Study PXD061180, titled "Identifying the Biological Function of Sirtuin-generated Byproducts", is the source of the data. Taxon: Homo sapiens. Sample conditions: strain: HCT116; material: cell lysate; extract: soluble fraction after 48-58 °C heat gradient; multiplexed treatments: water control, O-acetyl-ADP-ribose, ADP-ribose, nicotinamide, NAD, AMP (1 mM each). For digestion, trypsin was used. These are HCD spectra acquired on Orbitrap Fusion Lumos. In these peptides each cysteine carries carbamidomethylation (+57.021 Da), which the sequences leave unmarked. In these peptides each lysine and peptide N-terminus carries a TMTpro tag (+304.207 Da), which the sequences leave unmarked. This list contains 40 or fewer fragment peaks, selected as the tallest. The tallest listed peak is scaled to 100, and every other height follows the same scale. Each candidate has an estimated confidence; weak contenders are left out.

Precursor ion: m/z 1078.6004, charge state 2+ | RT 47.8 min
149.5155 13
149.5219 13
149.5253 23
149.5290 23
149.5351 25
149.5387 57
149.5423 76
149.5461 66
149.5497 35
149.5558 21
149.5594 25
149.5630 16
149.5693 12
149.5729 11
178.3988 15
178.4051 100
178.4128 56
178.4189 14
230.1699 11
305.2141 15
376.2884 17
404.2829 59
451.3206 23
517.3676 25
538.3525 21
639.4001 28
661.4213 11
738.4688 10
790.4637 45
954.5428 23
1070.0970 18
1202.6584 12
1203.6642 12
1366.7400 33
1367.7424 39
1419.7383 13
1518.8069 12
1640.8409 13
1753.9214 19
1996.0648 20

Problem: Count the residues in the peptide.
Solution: Its length is 15 residues.

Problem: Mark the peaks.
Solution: 451.3206 (y1), 538.3525 (y2), 639.4001 (y3), 738.4688 (y4), 954.5428 (y6), 1366.7400 (y10), 404.2829 (b1), 517.3676 (b2), 661.4213 (b4), 790.4637 (b5), 1202.6584 (b9), 376.2884 (a1), 1070.0970 (precursor-NH3++), 305.2141 (tag ion), 1203.6642 (b9 13C), 1367.7424 (y10 13C)

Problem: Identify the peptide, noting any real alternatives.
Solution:
- VLGSEPSLDSEVTSK, 99%

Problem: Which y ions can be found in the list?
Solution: y1, y2, y3, y4, y6 and y10.

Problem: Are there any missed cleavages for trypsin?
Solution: None present.

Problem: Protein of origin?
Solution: Dipeptidyl peptidase 3 (DPP3, Q9NY33), residues 219 to 233.